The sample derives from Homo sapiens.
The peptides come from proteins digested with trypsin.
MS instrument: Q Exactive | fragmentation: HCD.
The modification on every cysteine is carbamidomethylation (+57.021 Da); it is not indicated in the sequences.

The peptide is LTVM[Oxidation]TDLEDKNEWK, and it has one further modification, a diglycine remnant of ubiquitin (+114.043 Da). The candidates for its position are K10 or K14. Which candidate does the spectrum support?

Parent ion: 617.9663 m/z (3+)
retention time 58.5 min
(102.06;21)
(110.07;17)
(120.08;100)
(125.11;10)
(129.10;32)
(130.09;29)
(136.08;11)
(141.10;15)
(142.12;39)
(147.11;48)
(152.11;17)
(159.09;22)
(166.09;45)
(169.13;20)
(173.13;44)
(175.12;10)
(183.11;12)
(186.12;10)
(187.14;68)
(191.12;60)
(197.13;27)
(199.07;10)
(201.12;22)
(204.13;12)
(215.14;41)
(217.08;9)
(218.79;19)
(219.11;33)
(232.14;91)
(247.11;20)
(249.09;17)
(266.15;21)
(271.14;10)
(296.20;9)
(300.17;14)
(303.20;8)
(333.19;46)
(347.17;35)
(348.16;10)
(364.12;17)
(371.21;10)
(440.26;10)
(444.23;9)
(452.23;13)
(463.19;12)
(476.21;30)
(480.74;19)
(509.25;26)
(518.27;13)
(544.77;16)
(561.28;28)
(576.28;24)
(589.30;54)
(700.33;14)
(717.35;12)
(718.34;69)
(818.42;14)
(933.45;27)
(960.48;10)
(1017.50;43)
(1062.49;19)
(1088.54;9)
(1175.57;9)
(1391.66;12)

The modification sits at K10, so the peptide is LTVM[Oxidation]TDLEDK[GG]NEWK. The assignment to K10 agrees with y1 at 147.11 and y2 at 333.19, while the assignment to K14 does not.

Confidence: 99%
What each peak is: y1 (147.11); y2 (333.19); y4 (576.28); y5 (818.42); y6 (933.45); y7 (1062.49); y8 (1175.57); y10 (1391.66); b2 (215.14); y1-H2O (129.10); y1-NH3 (130.09); y3-H2O (444.23); b2-H2O (197.13); b3-H2O (296.20); a2 (187.14); internal-TVM[Oxidation] (348.16); internal-M[Oxidation]TD (364.12); internal-VM[Oxidation]TD (463.19); imm(E) (102.06); imm(W) (159.09)